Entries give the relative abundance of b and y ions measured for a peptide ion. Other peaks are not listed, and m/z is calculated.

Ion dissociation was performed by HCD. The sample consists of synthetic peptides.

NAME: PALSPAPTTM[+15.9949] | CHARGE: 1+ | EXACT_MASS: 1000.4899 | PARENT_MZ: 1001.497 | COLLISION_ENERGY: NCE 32
(836.451 m/z, 4) (b9)
(720.323 m/z, 13) (y7)
(633.291 m/z, 41) (y6)
(537.303 m/z, 27) (b6)
(536.238 m/z, 10) (y5)
(466.266 m/z, 15) (b5)
(465.201 m/z, 100) (y4)
(369.213 m/z, 35) (b4)
(368.149 m/z, 4) (y3)
(282.181 m/z, 17) (b3)
(267.101 m/z, 25) (y2)
(169.097 m/z, 20) (b2)
(166.053 m/z, 9) (y1)
//

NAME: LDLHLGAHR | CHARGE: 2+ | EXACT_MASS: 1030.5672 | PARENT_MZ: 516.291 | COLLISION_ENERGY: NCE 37
(918.490 m/z, 5) (y8)
(803.464 m/z, 8) (y7)
(720.404 m/z, 1) (b7)
(690.379 m/z, 31) (y6)
(649.367 m/z, 1) (b6)
(592.345 m/z, 3) (b5)
(553.320 m/z, 100) (y5)
(479.261 m/z, 16) (b4)
(459.749 m/z, 9) (y8^2)
(440.236 m/z, 91) (y4)
(402.235 m/z, 13) (y7^2)
(383.215 m/z, 5) (y3)
(345.693 m/z, 54) (y6^2)
(312.178 m/z, 5) (y2)
(229.118 m/z, 15) (b2)
(175.119 m/z, 34) (y1)
//

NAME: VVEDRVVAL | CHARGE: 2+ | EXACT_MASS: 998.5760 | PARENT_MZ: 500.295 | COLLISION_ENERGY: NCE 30
(900.515 m/z, 18) (y8)
(868.489 m/z, 15) (b8)
(801.446 m/z, 100) (y7)
(797.452 m/z, 26) (b7)
(698.383 m/z, 15) (b6)
(672.404 m/z, 14) (y6)
(599.315 m/z, 9) (b5)
(557.377 m/z, 3) (y5)
(450.761 m/z, 2) (y8^2)
(399.229 m/z, 2) (b7^2)
(349.695 m/z, 6) (b6^2)
(328.187 m/z, 1) (b3)
(300.161 m/z, 2) (b5^2)
(203.139 m/z, 26) (y2)
(199.144 m/z, 28) (b2)
(132.102 m/z, 19) (y1)
//

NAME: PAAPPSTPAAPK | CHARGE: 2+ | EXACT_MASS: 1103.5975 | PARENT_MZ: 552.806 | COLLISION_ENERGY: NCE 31
(1007.552 m/z, 7) (y11)
(936.515 m/z, 12) (y10)
(865.478 m/z, 55) (y9)
(861.446 m/z, 4) (b10)
(768.425 m/z, 39) (y8)
(622.320 m/z, 13) (b7)
(584.340 m/z, 8) (y6)
(521.272 m/z, 3) (b6)
(483.293 m/z, 10) (y5)
(468.761 m/z, 9) (y10^2)
(434.240 m/z, 2) (b5)
(433.243 m/z, 100) (y9^2)
(384.716 m/z, 18) (y8^2)
(337.187 m/z, 8) (b4)
(315.203 m/z, 2) (y3)
(244.166 m/z, 28) (y2)
(240.134 m/z, 59) (b3)
(169.097 m/z, 55) (b2)
(147.113 m/z, 62) (y1)
//

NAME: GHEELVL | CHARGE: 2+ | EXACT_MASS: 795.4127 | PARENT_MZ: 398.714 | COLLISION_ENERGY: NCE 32
(665.325 m/z, 11) (b6)
(566.257 m/z, 70) (b5)
(453.173 m/z, 100) (b4)
(324.130 m/z, 37) (b3)
(231.170 m/z, 6) (y2)
(195.088 m/z, 45) (b2)
(132.102 m/z, 73) (y1)
//

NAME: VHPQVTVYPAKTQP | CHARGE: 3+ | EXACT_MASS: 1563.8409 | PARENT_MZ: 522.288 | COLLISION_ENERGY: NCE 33
(924.494 m/z, 8) (b8)
(903.493 m/z, 2) (y8)
(804.425 m/z, 15) (y7)
(761.430 m/z, 51) (b7)
(725.396 m/z, 2) (b13^2)
(662.362 m/z, 31) (b6)
(661.367 m/z, 2) (b12^2)
(641.362 m/z, 100) (y6)
(561.314 m/z, 24) (b5)
(544.309 m/z, 17) (y5)
(473.272 m/z, 11) (y4)
(462.246 m/z, 16) (b4)
(402.716 m/z, 14) (y7^2)
(381.219 m/z, 3) (b7^2)
(345.177 m/z, 4) (y3)
(334.187 m/z, 1) (b3)
(331.685 m/z, 17) (b6^2)
(321.184 m/z, 68) (y6^2)
(281.161 m/z, 2) (b5^2)
(272.658 m/z, 5) (y5^2)
(244.129 m/z, 2) (y2)
(237.135 m/z, 29) (b2)
(116.071 m/z, 46) (y1)
//

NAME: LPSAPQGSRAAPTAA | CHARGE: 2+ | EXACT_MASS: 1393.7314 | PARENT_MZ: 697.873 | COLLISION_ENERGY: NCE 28
(1281.655 m/z, 3) (y14)
(1184.602 m/z, 26) (y13)
(1097.570 m/z, 10) (y12)
(1036.553 m/z, 21) (b11)
(1026.533 m/z, 100) (y11)
(965.516 m/z, 2) (b10)
(929.480 m/z, 7) (y10)
(801.421 m/z, 13) (y9)
(744.400 m/z, 3) (y8)
(657.368 m/z, 2) (y7)
(653.349 m/z, 15) (b14^2)
(651.346 m/z, 1) (b7)
(641.331 m/z, 87) (y14^2)
(617.831 m/z, 13) (b13^2)
(594.325 m/z, 3) (b6)
(592.805 m/z, 2) (y13^2)
(567.307 m/z, 4) (b12^2)
(549.289 m/z, 10) (y12^2)
(518.780 m/z, 6) (b11^2)
(513.770 m/z, 50) (y11^2)
(466.266 m/z, 1) (b5)
(430.230 m/z, 3) (y5)
(369.213 m/z, 43) (b4)
(359.193 m/z, 39) (y4)
(298.176 m/z, 19) (b3)
(211.144 m/z, 19) (b2)
(161.092 m/z, 4) (y2)
//

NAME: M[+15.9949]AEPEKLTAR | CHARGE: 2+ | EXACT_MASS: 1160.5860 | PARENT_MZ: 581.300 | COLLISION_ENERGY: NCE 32
(1014.558 m/z, 6) (y9)
(943.521 m/z, 14) (y8)
(814.478 m/z, 100) (y7)
(717.425 m/z, 3) (y6)
(588.383 m/z, 11) (y5)
(507.783 m/z, 2) (y9^2)
(472.264 m/z, 5) (y8^2)
(460.288 m/z, 9) (y4)
(407.743 m/z, 29) (y7^2)
(348.122 m/z, 33) (b3)
(347.204 m/z, 7) (y3)
(246.156 m/z, 2) (y2)
(219.080 m/z, 35) (b2)
(175.119 m/z, 5) (y1)
//

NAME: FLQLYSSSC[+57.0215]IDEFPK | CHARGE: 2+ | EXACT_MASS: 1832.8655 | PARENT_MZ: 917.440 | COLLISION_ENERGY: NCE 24
(1590.714 m/z, 3) (b13)
(1573.720 m/z, 5) (y13)
(1445.662 m/z, 29) (y12)
(1443.646 m/z, 3) (b12)
(1332.578 m/z, 72) (y11)
(1314.604 m/z, 5) (b11)
(1199.577 m/z, 2) (b10)
(1169.514 m/z, 100) (y10)
(1082.482 m/z, 40) (y9)
(995.450 m/z, 28) (y8)
(926.462 m/z, 2) (b8)
(908.418 m/z, 28) (y7)
(843.906 m/z, 4) (y14^2)
(839.430 m/z, 2) (b7)
(787.364 m/z, 27) (y13^2)
(752.398 m/z, 10) (b6)
(748.388 m/z, 6) (y6)
(666.792 m/z, 3) (y11^2)
(665.366 m/z, 29) (b5)
(635.304 m/z, 15) (y5)
(585.261 m/z, 2) (y10^2)
(520.277 m/z, 9) (y4)
(502.302 m/z, 37) (b4)
(391.234 m/z, 19) (y3)
(389.218 m/z, 88) (b3)
(261.160 m/z, 18) (b2)
(244.166 m/z, 35) (y2)
(147.113 m/z, 2) (y1)
//

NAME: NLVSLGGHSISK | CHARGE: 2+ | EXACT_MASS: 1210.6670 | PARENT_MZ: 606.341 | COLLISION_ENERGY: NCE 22
(1065.569 m/z, 4) (b11)
(984.547 m/z, 49) (y10)
(978.537 m/z, 8) (b10)
(885.479 m/z, 100) (y9)
(865.453 m/z, 2) (b9)
(798.447 m/z, 18) (y8)
(778.421 m/z, 7) (b8)
(685.363 m/z, 54) (y7)
(641.362 m/z, 1) (b7)
(628.341 m/z, 13) (y6)
(584.340 m/z, 4) (b6)
(571.320 m/z, 3) (y5)
(549.319 m/z, 9) (y11^2)
(533.288 m/z, 1) (b11^2)
(527.319 m/z, 5) (b5)
(492.777 m/z, 51) (y10^2)
(443.243 m/z, 4) (y9^2)
(434.261 m/z, 6) (y4)
(414.235 m/z, 12) (b4)
(347.229 m/z, 3) (y3)
(327.203 m/z, 65) (b3)
(234.145 m/z, 13) (y2)
(228.134 m/z, 73) (b2)
(147.113 m/z, 7) (y1)
//